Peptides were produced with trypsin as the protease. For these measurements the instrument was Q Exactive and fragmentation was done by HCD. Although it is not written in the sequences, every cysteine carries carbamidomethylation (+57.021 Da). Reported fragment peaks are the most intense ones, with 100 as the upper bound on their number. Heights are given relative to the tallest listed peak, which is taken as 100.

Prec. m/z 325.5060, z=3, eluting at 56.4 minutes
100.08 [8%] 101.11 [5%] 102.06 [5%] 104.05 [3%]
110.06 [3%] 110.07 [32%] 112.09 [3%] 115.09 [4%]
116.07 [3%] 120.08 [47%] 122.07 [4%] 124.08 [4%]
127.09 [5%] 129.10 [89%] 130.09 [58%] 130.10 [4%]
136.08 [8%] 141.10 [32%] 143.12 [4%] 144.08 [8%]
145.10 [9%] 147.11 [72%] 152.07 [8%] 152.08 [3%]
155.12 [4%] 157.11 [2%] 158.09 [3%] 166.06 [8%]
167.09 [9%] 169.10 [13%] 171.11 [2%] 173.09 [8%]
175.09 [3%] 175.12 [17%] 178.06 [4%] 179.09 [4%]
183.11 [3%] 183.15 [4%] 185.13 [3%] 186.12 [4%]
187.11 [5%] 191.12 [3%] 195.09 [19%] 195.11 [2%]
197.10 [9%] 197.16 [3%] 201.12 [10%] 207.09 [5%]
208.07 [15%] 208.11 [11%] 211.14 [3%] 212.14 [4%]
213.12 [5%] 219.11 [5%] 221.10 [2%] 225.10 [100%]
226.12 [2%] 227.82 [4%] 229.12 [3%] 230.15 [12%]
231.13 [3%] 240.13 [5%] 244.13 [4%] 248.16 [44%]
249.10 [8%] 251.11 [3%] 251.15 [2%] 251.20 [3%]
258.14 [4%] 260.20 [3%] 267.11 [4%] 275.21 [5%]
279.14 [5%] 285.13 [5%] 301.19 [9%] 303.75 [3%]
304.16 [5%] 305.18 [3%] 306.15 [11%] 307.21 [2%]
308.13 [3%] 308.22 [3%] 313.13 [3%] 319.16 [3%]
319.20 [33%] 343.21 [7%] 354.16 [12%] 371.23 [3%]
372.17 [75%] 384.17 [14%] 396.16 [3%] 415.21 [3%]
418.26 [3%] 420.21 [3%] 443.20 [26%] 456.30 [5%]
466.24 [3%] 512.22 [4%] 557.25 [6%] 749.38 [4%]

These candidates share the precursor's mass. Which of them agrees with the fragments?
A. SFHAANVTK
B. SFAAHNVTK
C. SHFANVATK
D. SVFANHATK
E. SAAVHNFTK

Chosen: C (SHFANVATK). Matched fragment ions of the b and y series: 4 for A, 3 for B, 8 for C, 4 for D and 3 for E.

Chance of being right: 0.99
Peak annotations: immonium K 101.11, immonium H 110.07, y2-NH3^2+ 116.07, immonium F 120.08, y1-H2O 129.10, y1-NH3 130.09, int. VA-CO 143.12, int. AT-CO 145.10, y1 147.11, int. VA 171.11, int. AT 173.09, int. FA-CO 191.12, a2 197.10, y4-NH3^2+ 201.12, b2-H2O 207.09, int. FA 219.11, b2 225.10, y2-H2O 230.15, y2-NH3 231.13, y2 248.16, y5-NH3^2+ 258.14, int. HF 285.13, y3-H2O 301.19, y3 319.20, b3-H2O 354.16, b3 372.17, a4 415.21, y4 418.26, b4 443.20, b5 557.25